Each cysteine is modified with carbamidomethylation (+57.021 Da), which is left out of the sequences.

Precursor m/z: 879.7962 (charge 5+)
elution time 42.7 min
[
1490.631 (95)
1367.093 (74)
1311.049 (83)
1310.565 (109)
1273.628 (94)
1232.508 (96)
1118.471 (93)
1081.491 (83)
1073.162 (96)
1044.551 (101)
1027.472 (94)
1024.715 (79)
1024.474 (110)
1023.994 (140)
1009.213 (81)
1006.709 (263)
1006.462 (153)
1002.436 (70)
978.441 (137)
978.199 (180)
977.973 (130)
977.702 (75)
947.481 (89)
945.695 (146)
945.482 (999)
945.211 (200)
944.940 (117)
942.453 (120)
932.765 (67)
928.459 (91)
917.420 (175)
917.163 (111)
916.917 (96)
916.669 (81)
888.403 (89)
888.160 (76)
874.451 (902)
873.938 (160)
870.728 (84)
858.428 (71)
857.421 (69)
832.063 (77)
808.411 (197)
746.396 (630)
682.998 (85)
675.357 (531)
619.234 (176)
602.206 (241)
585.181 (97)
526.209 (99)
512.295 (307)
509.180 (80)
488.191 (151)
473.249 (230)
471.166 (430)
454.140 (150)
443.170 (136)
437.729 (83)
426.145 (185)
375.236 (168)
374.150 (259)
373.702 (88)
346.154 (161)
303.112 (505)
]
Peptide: MGNANMIDSMIHDGLWDAFNDYHMGITADNVAQAYHISR
Estimated probability: 99%
Mods: none; Elemental formula: C189H280N54O60S4; Bonds covered: 19 of 38; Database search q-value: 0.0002; Neutral mass: 4393.945 Da; Order taken from the database: M1-N3, I7-I11, D13-D17, A18-D21, G25-A28, D29-N30, I37-R39
Peak identities: y8 at 945.482, y7 at 874.451, y6 at 746.396, y5 at 675.357, b3 at 303.112, b5-17 at 471.166, y4 at 512.295, b4 at 374.150, b6-17 at 602.206, y8(2+) at 473.249, y15(2+) at 808.411, b6 at 619.234, y3 at 375.236, a4 at 346.154, y16(2+) at 873.938, b5 at 488.191, y18(2+) at 1023.994, y17(2+) at 942.453, y9 at 1044.551, y28(3+) at 1073.162, y27(3+) at 1027.472, y11 at 1273.628, y8-17 at 928.459, y6(2+) at 373.702, y18(3+) at 682.998, y7(2+) at 437.729, y22(3+) at 832.063, y7-17 iso1 at 858.428, y7-17 at 857.421

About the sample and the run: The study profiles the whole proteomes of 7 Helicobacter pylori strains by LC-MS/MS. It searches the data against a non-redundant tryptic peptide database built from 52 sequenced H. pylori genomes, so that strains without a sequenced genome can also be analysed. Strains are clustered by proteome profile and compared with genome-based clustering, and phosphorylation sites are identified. Digest: trypsin.